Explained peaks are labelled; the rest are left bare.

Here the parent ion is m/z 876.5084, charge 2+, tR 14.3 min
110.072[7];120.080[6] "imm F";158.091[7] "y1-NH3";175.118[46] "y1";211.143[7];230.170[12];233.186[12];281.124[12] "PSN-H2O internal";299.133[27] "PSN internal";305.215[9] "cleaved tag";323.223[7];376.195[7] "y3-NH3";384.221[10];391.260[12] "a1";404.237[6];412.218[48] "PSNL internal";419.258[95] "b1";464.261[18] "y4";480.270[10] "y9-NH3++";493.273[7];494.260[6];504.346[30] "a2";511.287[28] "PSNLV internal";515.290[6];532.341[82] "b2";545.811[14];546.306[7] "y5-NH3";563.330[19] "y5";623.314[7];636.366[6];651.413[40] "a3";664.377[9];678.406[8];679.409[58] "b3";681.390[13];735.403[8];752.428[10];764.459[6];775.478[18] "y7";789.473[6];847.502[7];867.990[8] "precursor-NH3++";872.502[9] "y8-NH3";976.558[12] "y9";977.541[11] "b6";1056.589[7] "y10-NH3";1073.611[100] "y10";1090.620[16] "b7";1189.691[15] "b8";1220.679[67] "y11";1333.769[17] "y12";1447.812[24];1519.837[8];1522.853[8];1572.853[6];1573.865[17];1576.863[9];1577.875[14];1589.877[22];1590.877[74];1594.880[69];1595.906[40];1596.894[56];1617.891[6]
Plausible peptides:
* [TMTpro]-NLFPSNLVVAAFR, 99%
PTMs: a TMTpro tag on the N-terminus | Mass error: -1.8 ppm | Intensity explained: 61% | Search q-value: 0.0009 | Measured neutral mass: 1751.002 Da

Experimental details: The specimen is from Homo sapiens. Sample conditions: run type: fraction series; material: spinal cord tissue; extract: high-pH reversed-phase peptide fraction; fraction: 43. The peptides result from digestion with trypsin. Instrument used: Orbitrap Astral. Fragmentation used: HCD.